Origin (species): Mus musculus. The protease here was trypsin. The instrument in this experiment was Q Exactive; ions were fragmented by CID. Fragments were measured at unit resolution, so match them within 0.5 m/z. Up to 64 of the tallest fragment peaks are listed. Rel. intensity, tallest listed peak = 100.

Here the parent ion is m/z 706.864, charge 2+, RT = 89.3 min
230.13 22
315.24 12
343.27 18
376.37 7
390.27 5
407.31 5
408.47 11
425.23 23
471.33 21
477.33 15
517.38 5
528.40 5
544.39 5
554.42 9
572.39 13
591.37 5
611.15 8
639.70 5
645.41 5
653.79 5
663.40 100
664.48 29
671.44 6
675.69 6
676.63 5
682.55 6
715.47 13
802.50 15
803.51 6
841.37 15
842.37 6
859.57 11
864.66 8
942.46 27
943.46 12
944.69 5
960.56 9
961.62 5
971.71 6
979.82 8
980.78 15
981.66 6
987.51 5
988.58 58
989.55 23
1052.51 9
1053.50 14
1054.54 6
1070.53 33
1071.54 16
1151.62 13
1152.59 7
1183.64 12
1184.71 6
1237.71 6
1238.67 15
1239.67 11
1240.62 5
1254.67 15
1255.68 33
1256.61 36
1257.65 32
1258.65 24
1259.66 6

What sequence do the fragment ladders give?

Precursor: m/z 706.864; charge: 2+; neutral mass: 1411.713 Da.

y series, read from the C-terminus, starting from water plus a proton (19.018):
y? 425.23: +406.21 = residues left unassigned
y? 841.37: +416.14 = residues left unassigned
y? 942.46: +101.09 = T
y? 1070.53: +128.07 = Q
Taking the last y ion from MH+ leaves 342.19 = L/I with the terminal +229.16

b ladder from the N-terminus, baseline proton = 1.007:
b1 343.27: +342.26 = L/I with the terminal +229.16
b2 471.33: +128.06 = Q
b3 572.39: +101.06 = T
b? 715.47: +143.08 = residues left unassigned
b? 802.50: +87.03 = S
b? 859.57: +57.07 = G
b? 988.58: +129.01 = E
b? 1151.62: +163.04 = Y
b? 1238.67: +87.05 = S
(MH+ - H2O) less the final b ion: 156.04 = R

The steps fix [TMT6plex]-LQT[gap 143.08]SGEYSR, where a mass stands for residues that they leave open. L stands for leucine or isoleucine, which have the same mass.

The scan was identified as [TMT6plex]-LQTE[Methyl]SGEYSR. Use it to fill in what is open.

Gap 143.08 -> E[Methyl] (143.058)
Peptide mass: 1411.715 Da (calculated).

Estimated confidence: 90%
Peak assignments: 315.24 is a1 | 343.27 is b1 | 407.31 is y3-H2O | 425.23 is y3 | 471.33 is b2 | 544.39 is a3 | 554.42 is b3-H2O or y4 | 572.39 is b3 | 715.47 is b4 | 802.50 is b5 | 803.51 is b5+i | 841.37 is y7 | 842.37 is y7+i | 859.57 is b6 | 942.46 is y8 | 943.46 is y8+i | 960.56 is a7 | 988.58 is b7 | 989.55 is b7+i | 1052.51 is y9-H2O | 1053.50 is y9-NH3 | 1054.54 is y9-NH3+i | 1070.53 is y9 | 1071.54 is y9+i | 1151.62 is b8 | 1152.59 is b8+i | 1238.67 is b9 | 1239.67 is b9+i